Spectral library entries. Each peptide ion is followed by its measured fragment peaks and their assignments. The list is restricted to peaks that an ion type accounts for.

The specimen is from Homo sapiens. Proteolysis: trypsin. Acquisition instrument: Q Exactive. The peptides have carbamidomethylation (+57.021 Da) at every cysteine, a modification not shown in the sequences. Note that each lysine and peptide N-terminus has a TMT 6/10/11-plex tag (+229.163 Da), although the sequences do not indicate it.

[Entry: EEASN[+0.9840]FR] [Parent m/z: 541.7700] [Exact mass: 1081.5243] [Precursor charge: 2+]
| Mass | rel. int. | assignment |
| :-: | :-: | :-: |
| 112.0868 | 55 | imm(R-17) |
| 120.0806 | 324 | imm(F) |
| 158.0921 | 149 | y1-17 |
| 175.1186 | 400 | y1 |
| 230.1697 | 252 | whole tag |
| 305.1602 | 155 | y2-17 |
| 322.1866 | 999 | y2 |
| 331.2173 | 82 | a1 |
| 359.2119 | 128 | b1 |
| 419.2038 | 20 | y3-18 |
| 420.1867 | 22 | y3-17 |
| 437.2134 | 24 | y3 |
| 460.2595 | 72 | a2 |
| 488.2541 | 213 | b2 |
| 531.2958 | 30 | a3 |
| 559.2915 | 122 | b3 |
| 618.3276 | 35 | a4 |
| 628.3138 | 24 | b4-18 |
| 646.3226 | 77 | b4 |
| 743.3387 | 34 | b5-18 |
| 761.3496 | 235 | b5 |
Confidence: 99%